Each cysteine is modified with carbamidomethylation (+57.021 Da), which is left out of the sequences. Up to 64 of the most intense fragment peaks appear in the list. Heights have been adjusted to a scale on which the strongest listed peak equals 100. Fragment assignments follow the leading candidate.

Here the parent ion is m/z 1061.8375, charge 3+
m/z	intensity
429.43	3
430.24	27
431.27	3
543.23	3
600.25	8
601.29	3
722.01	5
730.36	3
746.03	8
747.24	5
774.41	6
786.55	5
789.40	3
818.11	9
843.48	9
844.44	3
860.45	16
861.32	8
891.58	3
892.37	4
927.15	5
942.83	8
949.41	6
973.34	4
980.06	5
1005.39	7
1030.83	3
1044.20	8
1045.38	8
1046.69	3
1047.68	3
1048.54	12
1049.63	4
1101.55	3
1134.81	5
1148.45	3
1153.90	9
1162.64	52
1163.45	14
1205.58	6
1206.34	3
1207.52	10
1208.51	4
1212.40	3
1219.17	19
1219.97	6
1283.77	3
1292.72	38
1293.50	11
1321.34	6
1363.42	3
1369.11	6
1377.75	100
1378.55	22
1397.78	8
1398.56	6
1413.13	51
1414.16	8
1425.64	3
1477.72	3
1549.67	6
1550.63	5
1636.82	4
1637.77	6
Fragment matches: {"430.24": "y4", "543.23": "y5 +I", "949.41": "y8 +YDQ", "1207.52": "y10 +EE", "746.03": "y13 2+ +PSV", "774.41": "y14 2+ +G", "818.11": "y15 2+ +S", "891.58": "y16 2+ +F", "927.15": "y17 2+ +A", "1162.64": "y22 2+", "1219.17": "y23 2+ +I", "1292.72": "y24 2+ +F", "1397.78": "y26 2+ +PI", "600.25": "b5", "860.45": "b7 +FI", "1549.67": "b14", "1636.82": "b15 +S", "1377.75": "b25 2+", "730.36": "b6-NH3", "843.48": "b7-NH3", "980.06": "b19-H2O 2+", "1153.90": "y22-NH3 2+ or y22-H2O 2+", "431.27": "y4 isotope", "601.29": "b5 isotope", "844.44": "b7-NH3 isotope", "861.32": "b7 isotope", "1208.51": "y10 isotope", "1550.63": "b14 isotope"}
Candidates:
  FQNPIFIGQGNDAFSGPSVEEYDQIPADK - secure, 99%
Modifications: none | Chemical formula: C143H207N35O48 | Explained intensity: 60% | Bond coverage: 13 of 28 | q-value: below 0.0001 | Precursor neutral mass: 3182.491 Da

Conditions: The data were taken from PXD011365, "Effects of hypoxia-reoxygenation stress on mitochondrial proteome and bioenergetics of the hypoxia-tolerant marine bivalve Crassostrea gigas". Sampled organism(s): Magallana gigas. Sample details: material: gill mitochondria; extract: phosphoprotein-enriched mitochondrial proteins. Peptides were generated by digestion with trypsin. The fragment scans are low resolution (about ±0.5 m/z).